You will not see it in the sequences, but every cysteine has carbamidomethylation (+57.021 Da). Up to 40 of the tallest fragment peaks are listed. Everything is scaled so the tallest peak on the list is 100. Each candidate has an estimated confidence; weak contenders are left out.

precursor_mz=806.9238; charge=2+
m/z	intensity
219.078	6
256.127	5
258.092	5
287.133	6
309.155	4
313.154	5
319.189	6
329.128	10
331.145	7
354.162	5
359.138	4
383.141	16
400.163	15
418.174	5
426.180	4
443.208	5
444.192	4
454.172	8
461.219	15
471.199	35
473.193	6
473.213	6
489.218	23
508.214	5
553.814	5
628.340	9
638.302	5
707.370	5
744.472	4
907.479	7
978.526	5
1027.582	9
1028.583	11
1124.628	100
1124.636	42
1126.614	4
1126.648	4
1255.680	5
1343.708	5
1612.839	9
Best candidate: GAAASMPPADAGILATAK
Est. probability: 0.90
Modifications: none; Formula: C69H117N19O23S; Calculated mass: 1611.8290 Da; Mass error: +2.5 ppm; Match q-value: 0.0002; Species: Caulobacter vibrioides
Peak assignments:
mz,ion
744.472,y8+
1027.582,y11+
1124.628,y12+
1255.680,y13+
628.340,y13++
707.370,y15++
489.218,b6+
553.814,y12-H2O++
471.199,b6-H2O+
461.219,a6+
1612.839,precursor+
219.078,SM internal
1028.583,y11+ M+1

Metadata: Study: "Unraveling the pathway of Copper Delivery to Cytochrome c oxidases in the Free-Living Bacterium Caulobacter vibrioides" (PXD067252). Organism: Caulobacter vibrioides NA1000. Protein cleavage by trypsin. Data acquired on timsTOF Pro.